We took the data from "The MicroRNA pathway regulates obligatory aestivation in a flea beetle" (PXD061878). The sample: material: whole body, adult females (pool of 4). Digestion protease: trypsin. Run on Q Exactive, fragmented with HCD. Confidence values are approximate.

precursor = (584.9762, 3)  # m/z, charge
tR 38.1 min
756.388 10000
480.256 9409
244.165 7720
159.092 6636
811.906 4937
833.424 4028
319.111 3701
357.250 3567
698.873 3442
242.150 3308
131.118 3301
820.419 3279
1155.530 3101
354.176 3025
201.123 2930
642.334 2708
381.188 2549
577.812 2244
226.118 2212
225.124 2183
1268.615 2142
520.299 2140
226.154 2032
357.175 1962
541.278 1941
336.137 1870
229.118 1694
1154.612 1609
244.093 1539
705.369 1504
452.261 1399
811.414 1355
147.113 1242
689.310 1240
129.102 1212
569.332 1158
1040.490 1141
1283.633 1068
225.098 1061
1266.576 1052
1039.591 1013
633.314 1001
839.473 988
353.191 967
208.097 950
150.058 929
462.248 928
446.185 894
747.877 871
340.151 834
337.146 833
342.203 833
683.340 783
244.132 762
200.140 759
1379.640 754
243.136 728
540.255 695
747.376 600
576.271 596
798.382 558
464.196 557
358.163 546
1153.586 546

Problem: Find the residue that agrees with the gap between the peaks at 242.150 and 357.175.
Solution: Observed difference: 115.025. Matching residue: aspartate (D). Residue mass: 115.027.

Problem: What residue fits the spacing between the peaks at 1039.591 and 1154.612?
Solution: gap=115.021; residue=aspartate (D); residue mass=115.027

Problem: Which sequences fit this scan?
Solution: IQDLEDSLNRPDLPK [99%]

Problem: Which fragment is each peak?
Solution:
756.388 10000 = y13(2+)
480.256 9409 = n/a
244.165 7720 = y2
159.092 6636 = n/a
811.906 4937 = y14-NH3(2+)
833.424 4028 = n/a
319.111 3701 = n/a
357.250 3567 = y3
698.873 3442 = y12(2+)
242.150 3308 = b2
131.118 3301 = n/a
820.419 3279 = y14(2+)
1155.530 3101 = n/a
354.176 3025 = n/a
201.123 2930 = SL internal
642.334 2708 = y11(2+)
381.188 2549 = n/a
577.812 2244 = y10(2+)
226.118 2212 = n/a
225.124 2183 = b2-NH3
1268.615 2142 = n/a
520.299 2140 = y9(2+)
226.154 2032 = y2-H2O
357.175 1962 = b3
541.278 1941 = n/a
336.137 1870 = n/a
229.118 1694 = DL internal
1154.612 1609 = y10
244.093 1539 = QD internal
705.369 1504 = n/a
452.261 1399 = n/a
811.414 1355 = y14-H2O(2+)
147.113 1242 = y1
689.310 1240 = n/a
129.102 1212 = y1-H2O
569.332 1158 = y5
1040.490 1141 = n/a
1283.633 1068 = n/a
225.098 1061 = n/a
1266.576 1052 = n/a
1039.591 1013 = y9
633.314 1001 = n/a
839.473 988 = y7
353.191 967 = n/a
208.097 950 = n/a
150.058 929 = n/a
462.248 928 = n/a
446.185 894 = n/a
747.877 871 = y13-NH3(2+)
340.151 834 = b3-NH3
337.146 833 = n/a
342.203 833 = n/a
683.340 783 = n/a
244.132 762 = n/a
200.140 759 = n/a
1379.640 754 = b12-NH3
243.136 728 = LE internal
540.255 695 = n/a
747.376 600 = y13-H2O(2+)
576.271 596 = n/a
798.382 558 = n/a
464.196 557 = n/a
358.163 546 = DLE internal
1153.586 546 = n/a

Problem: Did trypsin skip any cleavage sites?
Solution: It has none.

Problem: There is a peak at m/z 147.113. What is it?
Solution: m/z 147.113 is due to y1, that is, the last residue (K), charge 1+.

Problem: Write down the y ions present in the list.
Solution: y1, y2, y3, y5, y7, y9, y10, y11, y12, y13 and y14.

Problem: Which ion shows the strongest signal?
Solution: The peak at m/z 756.388 is the ion y13(2+), which here means the last 13 residues (DLEDSLNRPDLPK), charge 2+.